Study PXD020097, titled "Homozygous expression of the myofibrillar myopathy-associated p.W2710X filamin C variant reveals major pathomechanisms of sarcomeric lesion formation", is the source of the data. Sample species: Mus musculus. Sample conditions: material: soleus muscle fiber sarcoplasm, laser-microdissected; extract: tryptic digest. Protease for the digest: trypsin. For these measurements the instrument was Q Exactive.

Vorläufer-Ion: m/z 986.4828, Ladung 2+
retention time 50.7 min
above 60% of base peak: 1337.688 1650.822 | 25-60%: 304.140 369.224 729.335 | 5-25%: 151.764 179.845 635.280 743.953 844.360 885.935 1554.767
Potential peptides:
1. PSHPSEPVLAIDAC[+57.0215]EPPR (confidence 90%)
Elemental formula: C85H134N24O28S; Mass error: -0.5 ppm; Share of listed intensity explained: 89%; Species: Mus musculus; Measured neutral mass: 1970.951 Da
Ions assigned:
- y15, 1650.822
- y12, 1337.688
- y3, 369.224
- b3-H2O, 304.140
- y6, 729.335
- b6, 635.280
- y16-NH3++, 885.935
- y7, 844.360